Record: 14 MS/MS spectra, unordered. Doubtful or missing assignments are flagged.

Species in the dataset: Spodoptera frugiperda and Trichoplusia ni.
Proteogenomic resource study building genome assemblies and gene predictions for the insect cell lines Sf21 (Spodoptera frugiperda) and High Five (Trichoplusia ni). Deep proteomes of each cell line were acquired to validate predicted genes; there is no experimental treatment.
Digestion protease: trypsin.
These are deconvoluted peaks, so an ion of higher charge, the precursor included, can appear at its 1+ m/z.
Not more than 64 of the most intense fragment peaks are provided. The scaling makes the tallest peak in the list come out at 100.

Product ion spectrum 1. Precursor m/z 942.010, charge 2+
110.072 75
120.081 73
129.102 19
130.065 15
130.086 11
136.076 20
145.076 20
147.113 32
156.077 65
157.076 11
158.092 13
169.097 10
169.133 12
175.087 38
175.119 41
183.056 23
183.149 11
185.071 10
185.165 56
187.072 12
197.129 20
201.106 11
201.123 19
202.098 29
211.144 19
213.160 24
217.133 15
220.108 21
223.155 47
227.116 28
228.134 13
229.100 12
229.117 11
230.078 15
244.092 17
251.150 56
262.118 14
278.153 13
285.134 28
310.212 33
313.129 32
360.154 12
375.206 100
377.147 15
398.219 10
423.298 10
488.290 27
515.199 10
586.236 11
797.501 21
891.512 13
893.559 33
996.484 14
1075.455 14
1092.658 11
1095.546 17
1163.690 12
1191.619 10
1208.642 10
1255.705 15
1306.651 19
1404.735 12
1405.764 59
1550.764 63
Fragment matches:
- y3, 375.206
- a2, 185.165
- y8-17, 893.559
- internal PLV, 310.212
- y1, 147.113
- y4, 488.290
- b2, 213.160
- y7, 797.501
- y1-18, 129.102
- internal GGE, 244.092
- y11, 1255.705
- y2, 278.153
- internal IGG, 228.134
- y1-17, 130.086
- internal LPLV, 423.298
Possible peptides:
#1 VIGGETATEDLPLVIPMK: 85%
Cleavages seen: 7 of 17

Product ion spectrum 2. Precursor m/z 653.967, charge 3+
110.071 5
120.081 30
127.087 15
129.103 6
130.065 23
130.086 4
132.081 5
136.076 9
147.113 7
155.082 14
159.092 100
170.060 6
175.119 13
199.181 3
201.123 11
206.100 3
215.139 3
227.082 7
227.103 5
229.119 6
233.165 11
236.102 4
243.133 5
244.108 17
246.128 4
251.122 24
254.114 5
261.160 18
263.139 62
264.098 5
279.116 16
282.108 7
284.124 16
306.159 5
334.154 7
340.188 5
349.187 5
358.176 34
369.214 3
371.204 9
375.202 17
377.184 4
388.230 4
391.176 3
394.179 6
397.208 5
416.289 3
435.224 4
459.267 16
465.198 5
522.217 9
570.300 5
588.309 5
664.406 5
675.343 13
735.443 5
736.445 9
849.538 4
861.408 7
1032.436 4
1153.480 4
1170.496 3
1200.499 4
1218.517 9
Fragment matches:
- immonium W, 159.092
- immonium F, 120.081
- y4, 459.267
- b3, 284.124
- a2, 127.087
- b2, 155.082
- y1, 175.119
- y6, 675.343
- internal MWFG, 522.217
- y3-17, 371.204
- y10, 1218.517
- y5-18, 570.300
- internal MWF, 465.198
- internal PEL, 340.188
- y5, 588.309
- b4, 397.208
- y3, 388.230
- y10-18, 1200.499
- y9, 1032.436
- internal WFG, 391.176
- a4, 369.214
Possible peptides:
#1 GPELLTMWFGESEANVR with an aluminium ion in place of three protons (+23.958 Da) (unlocalised): 90%

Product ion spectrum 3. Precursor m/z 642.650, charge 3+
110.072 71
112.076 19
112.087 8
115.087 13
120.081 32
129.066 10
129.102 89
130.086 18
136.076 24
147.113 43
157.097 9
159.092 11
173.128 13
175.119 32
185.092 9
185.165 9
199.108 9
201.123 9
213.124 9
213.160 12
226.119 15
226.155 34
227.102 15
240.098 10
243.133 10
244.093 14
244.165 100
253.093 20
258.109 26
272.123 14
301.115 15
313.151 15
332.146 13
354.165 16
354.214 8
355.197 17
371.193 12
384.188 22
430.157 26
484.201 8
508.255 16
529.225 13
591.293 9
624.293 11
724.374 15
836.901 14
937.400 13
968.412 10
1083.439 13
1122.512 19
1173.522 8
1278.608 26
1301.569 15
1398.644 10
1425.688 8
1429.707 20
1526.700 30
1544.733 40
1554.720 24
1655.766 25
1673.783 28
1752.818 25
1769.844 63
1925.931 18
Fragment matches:
- y2, 244.165
- a1, 129.102
- y15, 1769.844
- y1, 147.113
- y13, 1544.733
- a2, 226.155
- immonium F, 120.081
- b11, 1278.608
- internal EQ, 258.109
- y15-17, 1752.818
- y14-17, 1655.766
- b13, 1554.720
- y12, 1429.707
- precursor, 1925.931
- y1-17, 130.086
- y3-17, 355.197
- internal PQDNLR, 724.374
- internal PQ, 226.119
- internal PE, 227.102
- y14^2+, 836.901
- internal QD, 244.093
- internal EQ-18, 240.098
- internal PE-28, 199.108
- b1, 157.097
- a3, 354.214
- immonium R-17, 112.087
- b12, 1425.688
Possible peptides:
#1 [Formyl]-KPQDNLRPEGDFEQPK: 90%
Cleavages seen: 9 of 15

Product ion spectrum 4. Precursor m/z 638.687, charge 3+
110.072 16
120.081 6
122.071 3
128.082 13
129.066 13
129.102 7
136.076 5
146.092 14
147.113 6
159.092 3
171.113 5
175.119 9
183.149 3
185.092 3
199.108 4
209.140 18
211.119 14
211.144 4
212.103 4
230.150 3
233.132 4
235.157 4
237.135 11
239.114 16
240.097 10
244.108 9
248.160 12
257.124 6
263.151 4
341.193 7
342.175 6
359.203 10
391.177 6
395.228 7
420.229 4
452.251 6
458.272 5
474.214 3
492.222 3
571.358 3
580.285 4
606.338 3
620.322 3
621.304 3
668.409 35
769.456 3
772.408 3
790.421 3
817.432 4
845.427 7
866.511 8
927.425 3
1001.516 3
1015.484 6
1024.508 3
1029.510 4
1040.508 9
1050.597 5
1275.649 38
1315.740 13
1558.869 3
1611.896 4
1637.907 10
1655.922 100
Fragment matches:
- y16, 1655.922
- y6, 668.409
- b2-18, 239.114
- y13, 1315.740
- y3, 359.203
- b2-17, 240.097
- y16-18, 1637.907
- y1, 175.119
- y8, 866.511
- b8-17, 845.427
- y3-18, 341.193
- y3-17, 342.175
- b2, 257.124
- y10, 1050.597
- y4, 458.272
- internal PT-28, 171.113
- b10-17, 1029.510
- internal PL, 211.144
- b16-17^2+, 817.432
- b5-17, 580.285
- internal PT, 199.108
- internal PSRPPA, 606.338
- y5, 571.358
- internal PS, 185.092
- y15, 1558.869
- internal PL-28, 183.149
- y7, 769.456
Possible peptides:
#1 QQPSRPPAPSPTPLVPSR with an M+2 precursor: 99%
Cleavages seen: 11 of 17

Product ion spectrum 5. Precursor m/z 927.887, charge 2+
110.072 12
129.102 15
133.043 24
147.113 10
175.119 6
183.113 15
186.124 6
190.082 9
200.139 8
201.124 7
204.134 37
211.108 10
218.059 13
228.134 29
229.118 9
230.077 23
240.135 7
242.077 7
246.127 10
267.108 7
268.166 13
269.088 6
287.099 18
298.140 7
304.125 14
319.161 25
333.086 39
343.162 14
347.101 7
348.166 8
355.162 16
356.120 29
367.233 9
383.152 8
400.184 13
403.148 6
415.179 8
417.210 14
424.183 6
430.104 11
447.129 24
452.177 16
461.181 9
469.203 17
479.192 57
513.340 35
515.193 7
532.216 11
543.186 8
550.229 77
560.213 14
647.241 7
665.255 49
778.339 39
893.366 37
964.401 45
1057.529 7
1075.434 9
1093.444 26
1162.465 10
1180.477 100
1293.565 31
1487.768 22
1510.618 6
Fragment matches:
- y11, 1180.477
- y5, 550.229
- y4, 479.192
- y6, 665.255
- y9, 964.401
- internal DGC[Carbamidomethyl], 333.086
- y7, 778.339
- y8, 893.366
- y2, 204.134
- y12, 1293.565
- b2, 228.134
- y10, 1093.444
- y3, 319.161
- internal NDGC[Carbamidomethyl], 447.129
- immonium C(cam), 133.043
- internal ND, 230.077
- internal NDG, 287.099
- internal IS-18, 183.113
- y1-18, 129.102
- b3, 343.162
- b5, 560.213
- b4, 400.184
- internal GC[Carbamidomethyl], 218.059
- y5-18, 532.216
- y1, 147.113
- y11-18, 1162.465
- b2-17, 211.108
- y4-18, 461.181
- b10, 1075.434
- internal DL, 229.118
- b4-17, 383.152
- b5-17, 543.186
- internal ADLD, 415.179
- a2, 200.139
- internal IS, 201.124
- y6-18, 647.241
- internal DAC[Carbamidomethyl], 347.101
- y2-18, 186.124
- internal SEAD, 403.148
- y14, 1510.618
Possible peptides:
#1 INDGC[Carbamidomethyl]ISEADLDAC[Carbamidomethyl]DGK with an M+2 precursor: 99%
Cleavages seen: 15 of 16

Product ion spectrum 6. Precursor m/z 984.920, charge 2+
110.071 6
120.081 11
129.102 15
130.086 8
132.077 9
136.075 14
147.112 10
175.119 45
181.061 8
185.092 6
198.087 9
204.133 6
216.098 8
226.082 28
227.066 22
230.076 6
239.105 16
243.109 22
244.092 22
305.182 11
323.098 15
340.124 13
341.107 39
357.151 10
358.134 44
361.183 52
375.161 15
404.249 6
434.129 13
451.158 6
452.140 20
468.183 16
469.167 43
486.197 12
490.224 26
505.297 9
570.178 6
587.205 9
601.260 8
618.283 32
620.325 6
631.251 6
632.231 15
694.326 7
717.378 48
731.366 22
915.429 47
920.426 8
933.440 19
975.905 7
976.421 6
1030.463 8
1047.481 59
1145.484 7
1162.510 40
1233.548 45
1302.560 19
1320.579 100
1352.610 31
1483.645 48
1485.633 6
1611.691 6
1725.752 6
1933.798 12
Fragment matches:
- y11, 1320.579
- y8, 1047.481
- y3, 361.183
- y12, 1483.645
- y7-18, 915.429
- y10, 1233.548
- y1, 175.119
- b3, 358.134
- b4-17, 469.167
- y9, 1162.510
- b3-17, 341.107
- y5, 618.283
- b2-18, 226.082
- y4, 490.224
- b2-17, 227.066
- y6, 731.366
- b2, 244.092
- internal NQ, 243.109
- y11-18, 1302.560
- y7, 933.440
- b4-18, 468.183
- b5-17, 632.231
- immonium Y, 136.075
- b3-18, 340.124
- b4, 486.197
- y8-17, 1030.463
- y5-17, 601.260
- a2, 216.098
- y9-17, 1145.484
- precursor-18^2+, 975.905
- y13, 1611.691
- b5-18, 631.251
- y14, 1725.752
- internal DN, 230.076
Possible peptides:
#1 QDNQYSADNW[Oxidation]LQEGER: 90%
Cleavages seen: 13 of 15

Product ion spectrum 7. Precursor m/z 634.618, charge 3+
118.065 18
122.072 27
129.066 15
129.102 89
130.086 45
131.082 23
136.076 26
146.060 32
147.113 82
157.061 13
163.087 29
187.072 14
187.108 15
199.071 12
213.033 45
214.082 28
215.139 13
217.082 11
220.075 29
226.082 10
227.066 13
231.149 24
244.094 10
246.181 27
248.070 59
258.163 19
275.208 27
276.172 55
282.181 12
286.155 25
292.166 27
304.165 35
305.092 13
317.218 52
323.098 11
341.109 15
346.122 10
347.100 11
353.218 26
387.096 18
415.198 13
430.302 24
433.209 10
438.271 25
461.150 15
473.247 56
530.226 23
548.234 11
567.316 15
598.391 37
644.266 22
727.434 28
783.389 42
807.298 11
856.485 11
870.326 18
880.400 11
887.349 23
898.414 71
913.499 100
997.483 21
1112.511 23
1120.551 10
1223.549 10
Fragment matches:
- y1-18, 129.102
- y1, 147.113
- y7, 898.414
- a2, 276.172
- y1-17, 130.086
- y6, 783.389
- b2, 304.165
- a1, 163.087
- y2, 275.208
- immonium Y, 136.076
- b2-18, 286.155
- y3, 438.271
- b4-18, 530.226
- b7-18, 887.349
- y9, 1112.511
- b5-18, 644.266
- y8, 997.483
- internal DSEE, 461.150
- y4, 567.316
- b3-18, 415.198
- b4, 548.234
- y7-18, 880.400
- internal SEE, 346.122
- y10-17, 1223.549
- b3, 433.209
Possible peptides:
#1 W[Trp->Kynurenin]LEDNQDVDSEEYKK: 90%
Cleavages seen: 11 of 14

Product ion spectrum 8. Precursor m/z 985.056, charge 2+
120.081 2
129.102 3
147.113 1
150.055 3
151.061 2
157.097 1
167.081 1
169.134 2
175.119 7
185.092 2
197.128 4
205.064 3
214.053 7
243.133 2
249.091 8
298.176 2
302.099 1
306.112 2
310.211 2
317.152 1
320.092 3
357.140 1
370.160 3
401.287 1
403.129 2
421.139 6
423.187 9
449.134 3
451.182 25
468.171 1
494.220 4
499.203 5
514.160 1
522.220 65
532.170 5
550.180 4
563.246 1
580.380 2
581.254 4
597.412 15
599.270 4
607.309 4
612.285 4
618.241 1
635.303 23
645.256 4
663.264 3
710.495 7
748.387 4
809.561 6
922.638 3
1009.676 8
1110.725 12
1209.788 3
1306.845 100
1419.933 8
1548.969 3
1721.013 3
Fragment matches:
- y12, 1306.845
- y5, 597.412
- y10, 1110.725
- b2, 249.091
- y9, 1009.676
- y13, 1419.933
- y1, 175.119
- y6, 710.495
- y7, 809.561
- b4, 421.139
- b5-18, 532.170
- b6-64, 599.270
- b5, 550.180
- internal PV, 197.128
- b6-18, 645.256
- y8, 922.638
- y16, 1721.013
- internal M[Oxidation]GD, 320.092
- y11, 1209.788
- y14, 1548.969
- internal M[Oxidation]GDE, 449.134
- internal M[Oxidation]G, 205.064
- b6, 663.264
- b4-18, 403.129
- internal EL, 243.133
- internal PVT, 298.176
- b2-64, 185.092
- y5-17, 580.380
- internal LPV, 310.211
- b3, 306.112
- internal PV-28, 169.134
- b4-64, 357.140
- internal GDE, 302.099
- y3, 401.287
Possible peptides:
#1 TM[Oxidation]GDELPVTSLVLPVLIR: 99%
Cleavages seen: 14 of 17

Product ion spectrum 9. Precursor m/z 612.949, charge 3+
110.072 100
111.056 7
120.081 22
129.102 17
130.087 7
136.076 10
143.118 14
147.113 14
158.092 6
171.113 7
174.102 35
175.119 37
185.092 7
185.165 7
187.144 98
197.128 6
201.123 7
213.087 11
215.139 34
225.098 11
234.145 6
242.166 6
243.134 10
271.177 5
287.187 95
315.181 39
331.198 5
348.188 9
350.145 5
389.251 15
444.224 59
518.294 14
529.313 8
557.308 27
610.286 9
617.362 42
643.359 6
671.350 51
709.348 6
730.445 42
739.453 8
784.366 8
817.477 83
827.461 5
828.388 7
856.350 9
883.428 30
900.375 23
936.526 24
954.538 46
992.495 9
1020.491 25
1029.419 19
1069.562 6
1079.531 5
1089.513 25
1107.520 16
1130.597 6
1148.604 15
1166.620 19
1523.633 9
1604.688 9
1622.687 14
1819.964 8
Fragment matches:
- a2, 187.144
- b2, 215.139
- b8, 900.375
- immonium F, 120.081
- b9, 1029.419
- y1-18, 129.102
- y1, 147.113
- y14, 1622.687
- y13, 1523.633
- y5, 610.286
- y14-18, 1604.688
- y3, 348.188
- y1-17, 130.087
- b2-18, 197.128
- y2, 234.145
- y6, 709.348
Possible peptides:
#1 TLVATNFDEVVFDNSK, carrying a calcium ion in place of two protons (+37.947 Da) at an undetermined site: 90%

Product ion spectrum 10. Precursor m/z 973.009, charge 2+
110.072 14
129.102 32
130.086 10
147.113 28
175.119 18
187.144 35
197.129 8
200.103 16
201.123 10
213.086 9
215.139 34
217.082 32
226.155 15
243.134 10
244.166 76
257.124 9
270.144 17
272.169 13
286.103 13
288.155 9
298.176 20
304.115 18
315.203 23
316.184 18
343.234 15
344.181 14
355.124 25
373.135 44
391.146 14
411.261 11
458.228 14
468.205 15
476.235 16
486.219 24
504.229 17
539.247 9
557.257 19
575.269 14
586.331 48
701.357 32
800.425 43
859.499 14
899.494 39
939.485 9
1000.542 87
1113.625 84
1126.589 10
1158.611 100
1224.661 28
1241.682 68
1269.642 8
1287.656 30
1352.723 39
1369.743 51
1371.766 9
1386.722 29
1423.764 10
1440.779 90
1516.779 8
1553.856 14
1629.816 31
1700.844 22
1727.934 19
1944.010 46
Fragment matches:
- y13, 1440.779
- y9, 1000.542
- y10, 1113.625
- y2, 244.166
- y11, 1241.682
- y12, 1369.743
- y5, 586.331
- precursor, 1944.010
- b4-18, 373.135
- y7, 800.425
- y12-17, 1352.723
- y8, 899.494
- internal LT-28, 187.144
- internal LT, 215.139
- b2, 217.082
- y6, 701.357
- y1-18, 129.102
- b15, 1629.816
- y11-17, 1224.661
- y1, 147.113
- b5-18, 486.219
- y3, 315.203
- b16, 1700.844
- y3-17, 298.176
- b6-18, 557.257
- y16, 1727.934
- b3, 304.115
- b5, 504.229
- internal SSL-18, 270.144
- internal AQ, 200.103
- a5, 476.235
- y2-18, 226.155
- b4, 391.146
- y14, 1553.856
- b6, 575.269
- b3-18, 286.103
- internal SL, 201.123
- y13-17, 1423.764
- y1-17, 130.086
- internal QQ, 257.124
- internal SSL, 288.155
- internal LT-18, 197.129
Possible peptides:
#1 TDSSLAQQLTVVDRDAPK with an M+1 precursor: 99%
Cleavages seen: 15 of 17

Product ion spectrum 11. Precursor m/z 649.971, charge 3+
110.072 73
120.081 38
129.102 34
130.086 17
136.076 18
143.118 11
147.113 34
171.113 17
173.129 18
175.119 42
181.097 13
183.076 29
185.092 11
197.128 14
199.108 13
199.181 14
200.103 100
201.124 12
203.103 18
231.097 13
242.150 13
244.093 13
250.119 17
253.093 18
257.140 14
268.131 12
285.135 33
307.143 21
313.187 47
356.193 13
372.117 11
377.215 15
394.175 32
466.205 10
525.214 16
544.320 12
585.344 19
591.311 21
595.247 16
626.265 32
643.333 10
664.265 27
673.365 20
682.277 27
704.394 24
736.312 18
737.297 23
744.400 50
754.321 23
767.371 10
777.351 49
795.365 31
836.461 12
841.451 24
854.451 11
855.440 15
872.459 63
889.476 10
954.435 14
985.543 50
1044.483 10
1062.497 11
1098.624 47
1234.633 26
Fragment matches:
- immonium H, 110.072
- y1-18, 129.102
- y1, 147.113
- y3, 394.175
- y5, 626.265
- b7, 795.365
- b6, 682.277
- b6-18, 664.265
- y6, 754.321
- y6-17, 737.297
- y2, 307.143
- y6-18, 736.312
- y1-17, 130.086
- b5, 595.247
- y4, 525.214
- y8, 954.435
- b4, 466.205
- a7, 767.371
Possible peptides:
#1 NVHDESLPTSIQTMSC[Carbamidomethyl]K with an M+1 precursor: 99%
Cleavages seen: 11 of 16

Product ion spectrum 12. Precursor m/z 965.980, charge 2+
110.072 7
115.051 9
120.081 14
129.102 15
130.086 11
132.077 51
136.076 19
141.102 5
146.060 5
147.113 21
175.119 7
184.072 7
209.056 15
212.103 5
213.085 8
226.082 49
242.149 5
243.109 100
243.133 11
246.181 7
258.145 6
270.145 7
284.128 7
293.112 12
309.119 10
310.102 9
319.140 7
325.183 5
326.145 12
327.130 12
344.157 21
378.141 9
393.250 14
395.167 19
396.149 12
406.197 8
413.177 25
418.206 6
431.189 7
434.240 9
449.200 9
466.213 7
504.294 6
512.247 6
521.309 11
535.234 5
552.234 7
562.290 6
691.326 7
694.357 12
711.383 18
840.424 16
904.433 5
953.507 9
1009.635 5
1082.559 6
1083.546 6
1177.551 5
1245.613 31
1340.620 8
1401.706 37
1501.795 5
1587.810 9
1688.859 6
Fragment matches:
- b2, 243.109
- b2-17, 226.082
- y11, 1401.706
- y9, 1245.613
- b4-18, 413.177
- y1, 147.113
- b3, 344.157
- immonium Y, 136.076
- y5, 711.383
- y6, 840.424
- y1-18, 129.102
- immonium F, 120.081
- y3, 393.250
- internal YE, 293.112
- b3-18, 326.145
- b3-17, 327.130
- y5-17, 694.357
- y4, 521.309
- internal EL, 243.133
- y1-17, 130.086
- internal GVYE, 449.200
- y7, 953.507
- y13, 1587.810
- internal YEL, 406.197
- internal W[Trp->Kynurenin]Q, 319.140
- b4, 431.189
- y2, 246.181
- b5-18, 512.247
- y8, 1082.559
- y14, 1688.859
Possible peptides:
#1 NQTSVGVYELEW[Trp->Kynurenin]QFVK: 90%
Cleavages seen: 13 of 15

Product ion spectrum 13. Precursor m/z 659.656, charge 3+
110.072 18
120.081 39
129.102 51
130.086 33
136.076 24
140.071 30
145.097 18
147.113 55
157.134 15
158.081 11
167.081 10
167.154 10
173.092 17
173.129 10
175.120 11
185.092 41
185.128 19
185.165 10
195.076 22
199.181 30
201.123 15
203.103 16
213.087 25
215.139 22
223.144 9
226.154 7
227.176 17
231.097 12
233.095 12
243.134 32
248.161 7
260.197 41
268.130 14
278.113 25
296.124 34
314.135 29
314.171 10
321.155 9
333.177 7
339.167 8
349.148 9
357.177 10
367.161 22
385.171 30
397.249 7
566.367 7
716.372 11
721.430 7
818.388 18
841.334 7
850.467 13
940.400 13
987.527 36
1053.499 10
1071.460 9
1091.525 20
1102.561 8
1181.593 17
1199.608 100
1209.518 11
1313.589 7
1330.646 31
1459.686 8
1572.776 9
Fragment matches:
- y10, 1199.608
- y1, 147.113
- y1-18, 129.102
- y2, 260.197
- immonium F, 120.081
- y8, 987.527
- y1-17, 130.086
- internal LE, 243.134
- y11, 1330.646
- b4-18, 385.171
- b3-18, 314.135
- b2-18, 213.087
- internal LE-28, 215.139
- internal AL, 185.128
- immonium H, 110.072
- internal TA-28, 145.097
- internal TA, 173.092
- y10-18, 1181.593
- a2, 203.103
- internal AL-28, 157.134
- y7, 850.467
- b2, 231.097
- internal ALE, 314.171
- y13, 1572.776
- y9, 1102.561
- y12, 1459.686
- y6, 721.430
Possible peptides:
#1 ETTALEMPDHENTFVLK with an M+2 precursor: 99%
Cleavages seen: 11 of 16

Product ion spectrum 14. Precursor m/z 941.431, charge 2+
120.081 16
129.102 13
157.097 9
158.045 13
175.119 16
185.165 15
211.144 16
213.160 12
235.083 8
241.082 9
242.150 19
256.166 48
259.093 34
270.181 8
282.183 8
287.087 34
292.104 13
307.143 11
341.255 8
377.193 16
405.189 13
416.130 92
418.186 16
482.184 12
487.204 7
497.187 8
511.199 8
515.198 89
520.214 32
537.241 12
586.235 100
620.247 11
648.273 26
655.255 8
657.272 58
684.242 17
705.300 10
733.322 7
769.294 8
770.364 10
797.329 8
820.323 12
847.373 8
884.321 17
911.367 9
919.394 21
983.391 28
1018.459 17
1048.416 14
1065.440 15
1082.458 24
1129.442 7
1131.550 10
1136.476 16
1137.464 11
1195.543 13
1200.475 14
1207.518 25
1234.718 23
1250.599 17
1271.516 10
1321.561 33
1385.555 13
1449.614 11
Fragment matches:
- b3, 256.166
- y11-64, 1321.561
- y10-64, 1207.518
- y5, 684.242
- y1, 175.119
- y9-64, 1136.476
- y3-64, 418.186
- y8-64, 1065.440
- y9, 1200.475
- y11, 1385.555
- a2, 129.102
- y3, 482.184
- y5-64, 620.247
- y12-64, 1449.614
- y10, 1271.516
- b2, 157.097
- y7, 911.367
- y7-64, 847.373
- y6, 797.329
- y8, 1129.442
Possible peptides:
#1 VGVLQNAAW[Dioxidation]NLSDM[Oxidation]C[Carbamidomethyl]R: 40%